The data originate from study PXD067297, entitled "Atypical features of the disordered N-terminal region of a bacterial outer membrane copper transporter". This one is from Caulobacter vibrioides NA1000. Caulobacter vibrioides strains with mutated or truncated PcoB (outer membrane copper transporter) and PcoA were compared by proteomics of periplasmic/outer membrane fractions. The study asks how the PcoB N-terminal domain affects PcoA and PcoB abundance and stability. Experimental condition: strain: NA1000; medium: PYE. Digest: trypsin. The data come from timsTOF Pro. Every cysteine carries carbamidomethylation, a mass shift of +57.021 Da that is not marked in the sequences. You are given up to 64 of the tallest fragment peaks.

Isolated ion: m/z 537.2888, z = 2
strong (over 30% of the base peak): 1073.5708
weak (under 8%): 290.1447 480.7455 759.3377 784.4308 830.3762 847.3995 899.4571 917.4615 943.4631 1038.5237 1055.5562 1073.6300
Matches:
- LLAGTGRDDR | highly likely
Elemental formula: C43H76N16O16; Calculated monoisotopic mass: 1072.5625 Da; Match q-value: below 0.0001; Source protein: ATP synthase gamma chain (atpG, B8H5I1)
Ion assignments: precursor 1073.5708, b8 784.4308, y2 290.1447, b9 899.4571, y8-NH3 830.3762, y7-NH3 759.3377, y9-NH3 943.4631, y8 847.3995, y9^2 480.7455